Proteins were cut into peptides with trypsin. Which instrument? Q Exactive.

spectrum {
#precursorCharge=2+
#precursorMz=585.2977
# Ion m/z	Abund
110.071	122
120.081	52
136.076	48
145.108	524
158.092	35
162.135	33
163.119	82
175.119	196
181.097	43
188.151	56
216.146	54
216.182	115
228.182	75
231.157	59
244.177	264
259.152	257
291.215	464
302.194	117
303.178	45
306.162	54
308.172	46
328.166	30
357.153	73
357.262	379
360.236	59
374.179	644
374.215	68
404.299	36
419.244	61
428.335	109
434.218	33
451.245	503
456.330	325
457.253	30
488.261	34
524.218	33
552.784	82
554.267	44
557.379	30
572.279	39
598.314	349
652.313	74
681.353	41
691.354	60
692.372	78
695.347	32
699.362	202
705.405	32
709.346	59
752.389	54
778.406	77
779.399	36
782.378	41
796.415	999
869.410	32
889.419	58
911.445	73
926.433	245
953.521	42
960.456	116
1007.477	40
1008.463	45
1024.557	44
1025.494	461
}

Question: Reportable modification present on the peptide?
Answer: Yes, the following: an iTRAQ 4-plex tag on the N-terminus, carbamidomethylation on C6 and an iTRAQ 4-plex tag on K7.

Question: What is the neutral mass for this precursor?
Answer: Applying (m/z − 1.00728) × 2 yields 1168.581 Da.

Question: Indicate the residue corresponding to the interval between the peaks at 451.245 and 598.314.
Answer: The distance between the peaks is 147.069, which fits the residue mass of phenylalanine (F), 147.068.

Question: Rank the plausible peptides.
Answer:
#1 (+144.10)-NDPTFC(+57.02)K(+144.10) [99%]

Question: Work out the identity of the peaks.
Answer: 796.415 -> y_5, 374.179 -> b_2, 145.108 -> cleaved tag, 451.245 -> y_2, 291.215 -> y_1, 598.314 -> y_3, 259.152 -> b_1, 699.362 -> y_4, 778.406 -> y_5-H2O, 357.153 -> b_2-NH3, 911.445 -> y_6, 231.157 -> a_1, 120.081 -> immonium F, 554.267 -> b_4-H2O, 681.353 -> y_4-H2O, 572.279 -> b_4, 434.218 -> y_2-NH3

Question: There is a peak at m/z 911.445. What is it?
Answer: m/z 911.445 = y_6; the last 6 residues (DPTFCK), charge 1+.

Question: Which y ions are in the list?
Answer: y1, y2, y3, y4, y5 and y6.

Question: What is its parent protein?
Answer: Outer dynein arm-docking complex subunit 4 (Odad4, Q9D4B2), residues 74 to 80.

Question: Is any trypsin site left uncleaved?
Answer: Count: 0.